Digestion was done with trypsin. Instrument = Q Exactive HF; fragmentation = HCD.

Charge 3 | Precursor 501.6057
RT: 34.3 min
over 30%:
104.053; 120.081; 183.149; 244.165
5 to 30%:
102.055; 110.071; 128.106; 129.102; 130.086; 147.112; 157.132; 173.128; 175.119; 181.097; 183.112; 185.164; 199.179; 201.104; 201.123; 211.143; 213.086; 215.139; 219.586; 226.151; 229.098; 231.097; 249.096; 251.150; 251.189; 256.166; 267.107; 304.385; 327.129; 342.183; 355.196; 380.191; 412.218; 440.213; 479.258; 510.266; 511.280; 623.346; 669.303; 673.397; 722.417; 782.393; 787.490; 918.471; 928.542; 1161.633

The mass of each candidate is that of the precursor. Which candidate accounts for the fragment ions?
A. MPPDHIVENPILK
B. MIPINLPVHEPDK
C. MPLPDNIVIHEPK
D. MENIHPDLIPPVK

Which one? C, MPLPDNIVIHEPK. The number of matched b and y ions is 2 for A, 3 for B, 8 for C and 1 for D.

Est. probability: 99%
Matched peaks: 102.06 [E immonium], 104.05 [M immonium], 110.07 [H immonium], 129.10 [y1-18], 130.09 [y1-17], 147.11 [y1], 183.15 [internal-PL-28], 201.10 [a2], 211.14 [internal-PL], 213.09 [internal-PD], 229.10 [b2], 244.17 [y2], 249.10 [internal-HE-18], 251.15 [internal-IH], 267.11 [internal-HE], 327.13 [internal-PDN], 342.18 [b3], 355.20 [y3-18], 380.19 [internal-IHE], 440.21 [internal-LPDN], 479.26 [internal-VIHE], 510.27 [y4], 623.35 [y5], 722.42 [y6], 1161.63 [y10]